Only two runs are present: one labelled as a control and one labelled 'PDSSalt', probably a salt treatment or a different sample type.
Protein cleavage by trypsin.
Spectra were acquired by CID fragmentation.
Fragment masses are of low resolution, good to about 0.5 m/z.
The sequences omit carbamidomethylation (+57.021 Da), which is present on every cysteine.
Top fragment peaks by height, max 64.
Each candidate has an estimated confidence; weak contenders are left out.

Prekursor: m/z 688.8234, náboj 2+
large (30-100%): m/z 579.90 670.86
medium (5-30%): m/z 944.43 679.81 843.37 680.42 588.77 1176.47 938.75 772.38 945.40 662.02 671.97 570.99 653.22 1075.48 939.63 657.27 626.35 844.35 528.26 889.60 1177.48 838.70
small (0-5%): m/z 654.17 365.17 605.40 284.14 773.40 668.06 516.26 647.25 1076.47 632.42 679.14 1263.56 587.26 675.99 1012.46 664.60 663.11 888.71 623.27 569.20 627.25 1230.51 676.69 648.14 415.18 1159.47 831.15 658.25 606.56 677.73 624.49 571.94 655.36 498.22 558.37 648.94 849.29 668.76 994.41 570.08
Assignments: {"365.17": "y3", "528.26": "y4", "657.27": "y5", "772.38": "y6", "843.37": "y7", "944.43": "y8", "1075.48": "y9", "1176.47": "y10", "588.77": "y10++", "1263.56": "y11", "632.42": "y11++", "605.40": "b6", "849.29": "b8", "1012.46": "b9", "1230.51": "b11", "579.90": "y10-H2O++", "284.14": "b3-H2O", "415.18": "b4-H2O", "516.26": "b5-H2O", "587.26": "b6-H2O", "994.41": "b9-H2O", "679.81": "precursor-H2O++", "606.56": "b6 isotope", "658.25": "y5 isotope", "773.40": "y6 isotope", "844.35": "y7 isotope", "945.40": "y8 isotope", "1076.47": "y9 isotope", "1177.48": "y10 isotope"}
Interpretation: ISTMTADEYFAK (very strong, 99%)
Elemental formula: C61H93N13O21S
Calculated monoisotopic mass: 1375.6330 Da
Intensity explained: 59%
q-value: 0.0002
Observed mass: 1375.632 Da
Order not fixed by the main ion series: F10-A11